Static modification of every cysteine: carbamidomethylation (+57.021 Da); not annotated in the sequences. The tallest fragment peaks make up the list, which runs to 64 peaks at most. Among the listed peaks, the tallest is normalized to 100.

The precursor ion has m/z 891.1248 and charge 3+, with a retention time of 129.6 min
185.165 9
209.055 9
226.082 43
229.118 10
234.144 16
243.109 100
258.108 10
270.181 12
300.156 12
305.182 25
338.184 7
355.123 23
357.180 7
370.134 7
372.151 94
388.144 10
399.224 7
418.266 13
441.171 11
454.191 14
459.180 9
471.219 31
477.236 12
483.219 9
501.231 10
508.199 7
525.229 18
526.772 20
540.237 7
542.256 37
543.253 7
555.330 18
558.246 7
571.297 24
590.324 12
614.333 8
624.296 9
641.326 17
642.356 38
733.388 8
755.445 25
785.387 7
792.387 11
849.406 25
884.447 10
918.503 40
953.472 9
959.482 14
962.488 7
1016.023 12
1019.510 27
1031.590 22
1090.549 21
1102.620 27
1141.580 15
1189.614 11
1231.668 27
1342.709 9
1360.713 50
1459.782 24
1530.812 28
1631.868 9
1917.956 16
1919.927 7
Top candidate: NQEVAVIGGGNTAVEEALYLSHIASK via the M+1 peak
Match confidence: probable, 90%
PTMs: none | Monoisotopic mass: 2669.3661 Da | Explained intensity: 69% | Cleavages seen: 19 of 25 | Stretches of unproven order: N1-Q2, I7-N11, S25-K26
Marked peaks: 226.082 [b2-NH3], 229.118 [EV internal], 234.144 [y2], 243.109 [b2], 258.108 [QE internal], 270.181 [VAV internal], 300.156 [EVA internal], 305.182 [y3], 338.184 [LSH internal], 355.123 [b3-NH3], 372.151 [b3], 399.224 [EVAV internal], 418.266 [y4], 454.191 [b4-NH3], 471.219 [b4], 477.236 [EALY internal], 525.229 [b5-NH3], 542.256 [b5], 555.330 [y5], 624.296 [b6-NH3], 641.326 [b6], 642.356 [y6], 755.445 [y7], 918.503 [y8], 1031.590 [y9], 1102.620 [y10], 1231.668 [y11], 1342.709 [y12-H2O], 1360.713 [y12], 1459.782 [y13], 1530.812 [y14], 1631.868 [y15]

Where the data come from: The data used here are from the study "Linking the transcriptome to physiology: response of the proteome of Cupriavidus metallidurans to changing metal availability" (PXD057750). The origin of the sample is Cupriavidus metallidurans CH34. Cleaved with trypsin. Which instrument and fragmentation? Orbitrap Exploris 480 and HCD.